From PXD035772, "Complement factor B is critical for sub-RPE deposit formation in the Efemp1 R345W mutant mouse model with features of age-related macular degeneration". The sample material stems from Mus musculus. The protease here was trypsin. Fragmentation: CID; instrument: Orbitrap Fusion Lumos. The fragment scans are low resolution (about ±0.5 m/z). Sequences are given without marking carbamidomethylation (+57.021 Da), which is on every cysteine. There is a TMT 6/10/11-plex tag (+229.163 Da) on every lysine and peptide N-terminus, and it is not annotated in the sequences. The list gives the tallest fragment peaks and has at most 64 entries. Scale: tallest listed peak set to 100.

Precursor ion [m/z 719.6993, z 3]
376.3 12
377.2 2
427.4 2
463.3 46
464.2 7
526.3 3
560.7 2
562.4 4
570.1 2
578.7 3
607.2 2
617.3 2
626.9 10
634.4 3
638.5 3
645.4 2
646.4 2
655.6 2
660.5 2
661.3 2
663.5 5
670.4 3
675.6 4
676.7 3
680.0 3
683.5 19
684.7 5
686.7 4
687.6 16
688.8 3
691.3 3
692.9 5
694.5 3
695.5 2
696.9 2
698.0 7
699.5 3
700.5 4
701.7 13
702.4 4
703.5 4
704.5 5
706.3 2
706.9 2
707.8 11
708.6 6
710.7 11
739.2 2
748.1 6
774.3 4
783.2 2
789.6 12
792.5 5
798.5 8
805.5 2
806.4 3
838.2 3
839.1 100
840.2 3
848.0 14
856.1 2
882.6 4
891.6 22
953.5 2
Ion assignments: {"y1 +K": 376.3, "y2 +S": 463.3, "y3 +V": 562.4, "y4 +T": 663.5, "y5 +E": 792.5, "b9++": 626.9, "b10++ +I": 683.5, "b12++ +ET": 798.5, "b13++ +V": 848.0, "b12-H2O++": 789.6, "b13-H2O++": 839.1, "y2 isotope": 464.2}
Leading candidate: M[Oxidation]EIDDMASNIETVSK - 60%; alternatively MEIDDM[Oxidation]ASNIETVSK - 15%; alternatively M[Oxidation]EIDDLASNMETVSK - 15%
Precursor neutral mass: 2156.076 Da